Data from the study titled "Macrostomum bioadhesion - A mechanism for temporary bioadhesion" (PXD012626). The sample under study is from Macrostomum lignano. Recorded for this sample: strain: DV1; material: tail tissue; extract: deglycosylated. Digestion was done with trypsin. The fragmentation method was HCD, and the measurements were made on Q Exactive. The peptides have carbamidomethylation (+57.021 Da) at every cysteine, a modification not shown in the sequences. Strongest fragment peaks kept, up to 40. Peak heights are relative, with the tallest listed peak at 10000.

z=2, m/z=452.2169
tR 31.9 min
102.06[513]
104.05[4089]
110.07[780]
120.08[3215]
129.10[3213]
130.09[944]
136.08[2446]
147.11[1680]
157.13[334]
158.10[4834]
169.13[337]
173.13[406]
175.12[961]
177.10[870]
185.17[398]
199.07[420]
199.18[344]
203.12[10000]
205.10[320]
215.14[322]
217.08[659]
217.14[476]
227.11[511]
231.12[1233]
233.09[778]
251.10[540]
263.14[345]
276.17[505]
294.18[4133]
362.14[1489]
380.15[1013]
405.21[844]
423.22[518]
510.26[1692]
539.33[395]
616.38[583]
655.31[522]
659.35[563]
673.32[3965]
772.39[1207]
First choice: MVYSEFK
Match confidence: very strong
Mass error: -1.7 ppm | Matched intensity: 79% | Bonds covered: 6 of 6
Peak identities: a2 at 203.12; y2 at 294.18; imm(M) at 104.05; y5 at 673.32; imm(F) at 120.08; y1-H2O at 129.10; imm(Y) at 136.08; y4 at 510.26; y1 at 147.11; internal YSE-H2O at 362.14; b2 at 231.12; y6 at 772.39; internal YSE at 380.15; y1-NH3 at 130.09; y3-H2O at 405.21; internal YS-H2O at 233.09; internal SE at 217.08; internal YS at 251.10; y5-H2O at 655.31; y3 at 423.22; imm(E) at 102.06; y2-H2O at 276.17; internal SE-H2O at 199.07; internal VY at 263.14